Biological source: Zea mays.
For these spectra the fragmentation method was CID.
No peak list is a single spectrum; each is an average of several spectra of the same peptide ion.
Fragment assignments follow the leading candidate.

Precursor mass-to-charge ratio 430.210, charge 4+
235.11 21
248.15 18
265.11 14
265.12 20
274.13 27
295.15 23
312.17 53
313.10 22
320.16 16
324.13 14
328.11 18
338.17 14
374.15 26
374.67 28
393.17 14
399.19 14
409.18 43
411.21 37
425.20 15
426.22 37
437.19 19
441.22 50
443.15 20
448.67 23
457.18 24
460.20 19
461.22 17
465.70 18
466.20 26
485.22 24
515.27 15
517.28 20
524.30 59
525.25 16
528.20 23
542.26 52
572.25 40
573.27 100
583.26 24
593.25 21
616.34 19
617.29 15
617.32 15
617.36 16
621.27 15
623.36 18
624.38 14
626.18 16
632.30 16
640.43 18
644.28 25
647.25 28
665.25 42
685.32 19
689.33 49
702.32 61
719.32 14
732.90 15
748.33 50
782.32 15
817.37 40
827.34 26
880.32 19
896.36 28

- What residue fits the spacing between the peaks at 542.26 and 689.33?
  The residue mass of phenylalanine (F) is 147.07, which matches the gap of 147.07.

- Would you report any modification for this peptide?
  None.

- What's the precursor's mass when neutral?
  Take the m/z, subtract 1.00728, multiply what remains by 4, and you get 1716.811 Da.

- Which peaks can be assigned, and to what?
  295.15	y2-NH3
312.17	y2
320.16	int(HVT-H2O)
324.13	b3-H2O
338.17	int(HVT)
409.18	y3-NH3
426.22	y3
441.22	b4
457.18	y7-NH3++
465.70	y7++
542.26	b5
573.27	y4
689.33	b6
702.32	y5
748.33	y12-H2O++

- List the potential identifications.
  GFHVTFVNNEFNHR (prob. 99%)

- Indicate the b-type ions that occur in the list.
  b4, b5 and b6.

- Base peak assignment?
  Ion: y4. m/z: 573.27. Corresponds to the last 4 residues (FNHR), charge 1+.

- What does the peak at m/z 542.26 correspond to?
  The peak at m/z 542.26 is b5: the first 5 residues (GFHVT), charge 1+.

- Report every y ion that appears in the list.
  y2, y3, y4, y5 and y7.